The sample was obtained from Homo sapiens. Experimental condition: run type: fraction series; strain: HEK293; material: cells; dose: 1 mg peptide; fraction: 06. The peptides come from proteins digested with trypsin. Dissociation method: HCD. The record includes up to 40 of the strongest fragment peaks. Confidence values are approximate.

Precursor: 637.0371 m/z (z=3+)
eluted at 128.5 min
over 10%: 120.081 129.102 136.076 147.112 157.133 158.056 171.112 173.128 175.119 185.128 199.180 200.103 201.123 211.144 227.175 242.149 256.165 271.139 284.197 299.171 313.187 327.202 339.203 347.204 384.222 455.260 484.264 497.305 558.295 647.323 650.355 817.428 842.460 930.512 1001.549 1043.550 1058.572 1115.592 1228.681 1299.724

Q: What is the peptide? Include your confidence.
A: {"LLGAAALALGGALGLYHTAR": 0.99}

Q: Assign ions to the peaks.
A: y11 = 1115.592 | a2 = 199.180 | y7 = 817.428 | imm Y = 136.076 | y13 = 1299.724 | b2 = 227.175 | y12 = 1228.681 | y5 = 647.323 | y1 = 175.119 | y10 = 1058.572 | y8 = 930.512 | b3 = 284.197 | int. AL = 185.128 | int. GAAA = 271.139 | y13++ = 650.355 | int. AAL = 256.165 | y4 = 484.264 | int. LGAA = 313.187 | int. GAA = 200.103 | int. ALGG = 299.171 | int. LGA = 242.149 | int. AL-CO = 157.133 | int. AAAL = 327.202 | y9 = 1001.549 | b6 = 497.305 | int. LG = 171.112 | y3 = 347.204 | y11++ = 558.295

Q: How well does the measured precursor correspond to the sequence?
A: -2.6 ppm, based on a calculated m/z of 637.0388.

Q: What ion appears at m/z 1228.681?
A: Ion y12 is the peak at m/z 1228.681: the last 12 residues (LGGALGLYHTAR), charge 1+.